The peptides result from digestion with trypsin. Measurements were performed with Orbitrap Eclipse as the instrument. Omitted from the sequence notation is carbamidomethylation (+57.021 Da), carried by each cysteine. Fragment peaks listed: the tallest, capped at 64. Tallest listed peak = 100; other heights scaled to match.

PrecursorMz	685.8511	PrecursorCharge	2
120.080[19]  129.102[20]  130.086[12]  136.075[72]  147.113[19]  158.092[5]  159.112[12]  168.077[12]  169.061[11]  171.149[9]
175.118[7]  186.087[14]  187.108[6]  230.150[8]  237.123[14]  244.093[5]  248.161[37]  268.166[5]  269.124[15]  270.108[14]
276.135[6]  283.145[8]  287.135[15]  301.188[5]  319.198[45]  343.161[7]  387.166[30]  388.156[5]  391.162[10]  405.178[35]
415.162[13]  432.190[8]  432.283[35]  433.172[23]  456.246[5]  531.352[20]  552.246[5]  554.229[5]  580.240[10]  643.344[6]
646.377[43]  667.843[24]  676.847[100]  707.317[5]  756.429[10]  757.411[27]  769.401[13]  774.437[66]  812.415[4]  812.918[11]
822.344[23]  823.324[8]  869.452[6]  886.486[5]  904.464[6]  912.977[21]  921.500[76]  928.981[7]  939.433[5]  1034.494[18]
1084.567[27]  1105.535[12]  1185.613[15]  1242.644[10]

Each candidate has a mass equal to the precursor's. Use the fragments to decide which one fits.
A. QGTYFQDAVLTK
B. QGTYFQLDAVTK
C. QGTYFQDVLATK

Answer: C (QGTYFQDVLATK). Count the b and y ions that match: 11 for A, 10 for B and 13 for C.

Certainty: near certain
Ion assignments: 120.080 -> immonium F; 129.102 -> y1-H2O; 130.086 -> y1-NH3; 136.075 -> immonium Y; 147.113 -> y1; 158.092 -> a2; 168.077 -> b2-H2O; 169.061 -> b2-NH3; 186.087 -> b2; 230.150 -> y2-H2O; 244.093 -> internal QD; 248.161 -> y2; 269.124 -> b3-H2O; 270.108 -> b3-NH3; 276.135 -> internal FQ; 287.135 -> b3; 301.188 -> y3-H2O; 319.198 -> y3; 343.161 -> internal QDV; 391.162 -> internal FQD; 432.190 -> b4-H2O; 432.283 -> y4; 433.172 -> b4-NH3; 456.246 -> internal QDVL; 531.352 -> y5; 554.229 -> internal YFQD; 580.240 -> b5-NH3; 646.377 -> y6; 676.847 -> parent-H2O^2; 707.317 -> b6-H2O; 756.429 -> y7-H2O; 757.411 -> y7-NH3; 774.437 -> y7; 822.344 -> b7-H2O; 823.324 -> b7-NH3; 921.500 -> y8; 1034.494 -> b9-H2O; 1084.567 -> y9; 1105.535 -> b10-H2O; 1185.613 -> y10; 1242.644 -> y11